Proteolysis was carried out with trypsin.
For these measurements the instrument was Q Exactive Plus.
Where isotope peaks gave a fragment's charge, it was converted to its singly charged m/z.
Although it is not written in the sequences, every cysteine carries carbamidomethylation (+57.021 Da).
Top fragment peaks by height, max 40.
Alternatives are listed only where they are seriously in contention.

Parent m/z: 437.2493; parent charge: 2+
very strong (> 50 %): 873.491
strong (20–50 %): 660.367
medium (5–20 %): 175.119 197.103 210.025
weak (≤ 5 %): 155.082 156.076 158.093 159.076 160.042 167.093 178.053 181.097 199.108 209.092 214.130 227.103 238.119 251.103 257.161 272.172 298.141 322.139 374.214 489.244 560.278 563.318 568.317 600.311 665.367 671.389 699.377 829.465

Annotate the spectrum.
873.491	precursor
660.367	y6
197.103	b2-NH3
175.119	y1
214.130	b2
671.389	a7
600.311	b6
699.377	b7
158.093	y1-NH3
563.318	y5
257.161	y2-NH3

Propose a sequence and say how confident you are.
{"GRPSTTVR": "99%"}

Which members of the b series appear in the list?
b2, b6 and b7.

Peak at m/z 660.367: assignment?
The ion observed at m/z 660.367 is y6. It represents the last 6 residues (PSTTVR), charge 1+.